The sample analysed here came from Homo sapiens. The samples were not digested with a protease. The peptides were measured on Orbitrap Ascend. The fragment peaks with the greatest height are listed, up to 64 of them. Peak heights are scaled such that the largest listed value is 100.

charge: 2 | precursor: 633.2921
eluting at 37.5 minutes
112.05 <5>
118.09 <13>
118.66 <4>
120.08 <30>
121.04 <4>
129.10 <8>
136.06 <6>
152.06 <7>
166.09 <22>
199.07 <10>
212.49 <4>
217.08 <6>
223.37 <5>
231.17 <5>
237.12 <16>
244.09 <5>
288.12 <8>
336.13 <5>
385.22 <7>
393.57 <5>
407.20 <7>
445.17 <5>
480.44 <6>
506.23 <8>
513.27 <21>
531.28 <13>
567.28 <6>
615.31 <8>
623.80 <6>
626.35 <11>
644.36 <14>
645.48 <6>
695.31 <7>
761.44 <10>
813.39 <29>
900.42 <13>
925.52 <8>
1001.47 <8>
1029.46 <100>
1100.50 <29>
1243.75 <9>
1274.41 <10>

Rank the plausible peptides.
#1 REVQGNESEAF (99%)

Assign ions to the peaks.
166.09 is y(1) +F | 237.12 is y(2) +A | 385.22 is b(3) +REV | 513.27 is b(4) +Q | 813.39 is b(7) +GNE | 407.20 is b(7)++ | 900.42 is b(8) +S | 1029.46 is b(9) +E | 1100.50 is b(10) +A | 506.23 is b(9)-H2O++ | 199.07 is internal ES-H2O | 217.08 is internal ES | 244.09 is internal NE | 288.12 is internal SEA | 120.08 is immonium F